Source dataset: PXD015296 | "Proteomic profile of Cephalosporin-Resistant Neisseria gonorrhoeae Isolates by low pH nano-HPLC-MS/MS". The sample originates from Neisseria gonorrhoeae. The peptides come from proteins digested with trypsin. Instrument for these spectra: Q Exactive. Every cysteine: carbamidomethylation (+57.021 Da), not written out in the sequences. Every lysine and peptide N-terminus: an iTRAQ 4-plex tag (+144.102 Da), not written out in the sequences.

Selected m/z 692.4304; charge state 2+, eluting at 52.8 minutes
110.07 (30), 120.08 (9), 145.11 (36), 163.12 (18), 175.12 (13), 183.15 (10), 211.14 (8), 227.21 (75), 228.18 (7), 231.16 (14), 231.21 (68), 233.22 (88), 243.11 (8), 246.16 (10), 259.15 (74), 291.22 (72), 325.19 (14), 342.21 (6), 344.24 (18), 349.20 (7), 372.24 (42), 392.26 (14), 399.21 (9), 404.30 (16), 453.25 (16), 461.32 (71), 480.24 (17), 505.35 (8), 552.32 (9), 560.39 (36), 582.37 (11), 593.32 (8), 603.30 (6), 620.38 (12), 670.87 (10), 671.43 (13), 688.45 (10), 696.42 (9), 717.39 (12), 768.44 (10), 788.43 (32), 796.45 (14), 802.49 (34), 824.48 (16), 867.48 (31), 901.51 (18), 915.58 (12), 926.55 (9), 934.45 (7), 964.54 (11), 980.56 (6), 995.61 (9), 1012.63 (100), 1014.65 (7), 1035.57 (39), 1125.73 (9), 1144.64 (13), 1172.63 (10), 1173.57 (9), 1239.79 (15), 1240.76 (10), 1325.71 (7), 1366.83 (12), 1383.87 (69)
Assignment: NLPINQVGIK 0.99
Mods: only the fixed ones
Precursor neutral mass: 1382.846 Da
Order not shown by the fragments: none
Peak labels: 145.11: tag ion; 183.15: internal LP-CO; 211.14: internal LP; 231.16: a1; 243.11: internal NQ; 259.15: b1; 291.22: y1; 325.19: internal PIN; 344.24: a2; 372.24: b2; 404.30: y2; 453.25: internal PINQ; 461.32: y3; 552.32: internal PINQV; 560.39: y4; 582.37: b4; 671.43: y5-NH3; 688.45: y5; 696.42: b5; 802.49: y6; 824.48: b6; 915.58: y7; 980.56: b8; 995.61: y8-NH3; 1012.63: y8